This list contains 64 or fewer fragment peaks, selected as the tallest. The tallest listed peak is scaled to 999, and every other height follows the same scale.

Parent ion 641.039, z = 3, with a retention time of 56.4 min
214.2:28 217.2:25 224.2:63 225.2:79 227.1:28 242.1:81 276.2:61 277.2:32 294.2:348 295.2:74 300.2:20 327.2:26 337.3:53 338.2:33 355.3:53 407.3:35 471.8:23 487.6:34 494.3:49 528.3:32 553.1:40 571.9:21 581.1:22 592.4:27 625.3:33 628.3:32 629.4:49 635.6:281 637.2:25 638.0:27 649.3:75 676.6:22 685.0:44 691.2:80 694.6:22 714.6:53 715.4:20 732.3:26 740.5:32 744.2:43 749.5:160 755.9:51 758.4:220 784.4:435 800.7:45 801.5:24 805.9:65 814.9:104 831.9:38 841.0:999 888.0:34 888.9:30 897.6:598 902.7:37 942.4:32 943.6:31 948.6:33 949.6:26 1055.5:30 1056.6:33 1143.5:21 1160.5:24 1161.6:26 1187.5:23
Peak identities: {"294.2": "y2 +FK", "407.3": "y3 +I", "494.3": "y4 +S", "625.3": "y5 +M", "948.6": "y8 +PLL", "691.2": "y11²⁺ +FER", "784.4": "y13²⁺ +GE", "242.1": "b2 +KL", "355.3": "b3 +L", "714.6": "b12²⁺", "758.4": "b13²⁺ +S", "814.9": "b14²⁺ +I", "276.2": "y2-H2O", "224.2": "b2-H2O", "225.2": "b2-NH3", "337.3": "b3-H2O", "214.2": "a2", "327.2": "a3"}
Best hit: KLLGEFERPLLMSIFK (99%)
Modified residues: none
Formula: C91H149N21O22S
Theoretical neutral mass: 1920.0907 Da
Intensity explained: 35%
Taxon: Bacillus subtilis
Stretches of unproven order: K1-L2, G4-E5, F6-R8, P9-L11, F15-K16

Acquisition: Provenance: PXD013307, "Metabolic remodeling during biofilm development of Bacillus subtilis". Organism: Bacillus subtilis subsp. subtilis NCIB 3610 = ATCC 6051 = DSM 10. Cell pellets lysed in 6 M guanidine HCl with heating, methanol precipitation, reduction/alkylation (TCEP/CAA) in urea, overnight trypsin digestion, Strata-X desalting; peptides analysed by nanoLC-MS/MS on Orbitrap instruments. Experimental condition: strain: NCIB 3610; material: pellicle biofilm cells; time: 32 h. Proteins were proteolysed with trypsin. Precursors were fragmented using HCD. MS2 resolution: low (0.5 m/z tolerance).